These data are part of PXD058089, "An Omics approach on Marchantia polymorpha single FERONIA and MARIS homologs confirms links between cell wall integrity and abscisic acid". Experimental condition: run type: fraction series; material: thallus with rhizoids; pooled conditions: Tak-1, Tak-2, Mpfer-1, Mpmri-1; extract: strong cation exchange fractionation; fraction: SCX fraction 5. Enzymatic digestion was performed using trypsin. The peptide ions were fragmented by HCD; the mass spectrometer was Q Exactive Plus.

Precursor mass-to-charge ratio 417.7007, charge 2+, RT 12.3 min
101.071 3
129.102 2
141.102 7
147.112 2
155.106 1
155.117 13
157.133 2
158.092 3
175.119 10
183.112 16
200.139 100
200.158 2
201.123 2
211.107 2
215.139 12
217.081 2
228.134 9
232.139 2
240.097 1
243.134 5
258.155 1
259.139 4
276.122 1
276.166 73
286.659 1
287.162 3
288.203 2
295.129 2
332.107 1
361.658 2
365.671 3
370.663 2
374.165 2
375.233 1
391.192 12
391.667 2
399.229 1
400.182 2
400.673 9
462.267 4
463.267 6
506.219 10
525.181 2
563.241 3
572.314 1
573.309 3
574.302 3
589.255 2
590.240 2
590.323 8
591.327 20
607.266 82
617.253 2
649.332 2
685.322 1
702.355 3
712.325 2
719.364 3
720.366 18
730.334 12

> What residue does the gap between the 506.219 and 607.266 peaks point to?
Gap: 101.047 | Match: threonine (T) | Residue mass: 101.048

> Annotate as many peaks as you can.
y1-NH3 = 158.09 | y1 = 175.12 | a2 = 200.14 | b2-NH3 = 211.11 | internal IT = 215.14 | internal TD = 217.08 | b2 = 228.13 | y2-H2O = 258.16 | y2-NH3 = 259.14 | y2 = 276.17 | y5-H2O^2 = 295.13 | internal TDD = 332.11 | y3-NH3 = 374.17 | y3 = 391.19 | y4 = 506.22 | y5-H2O = 589.26 | y5-NH3 = 590.24 | y5 = 607.27

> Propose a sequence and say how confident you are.
NITDDTR
Confidence: secure
Next best: n/a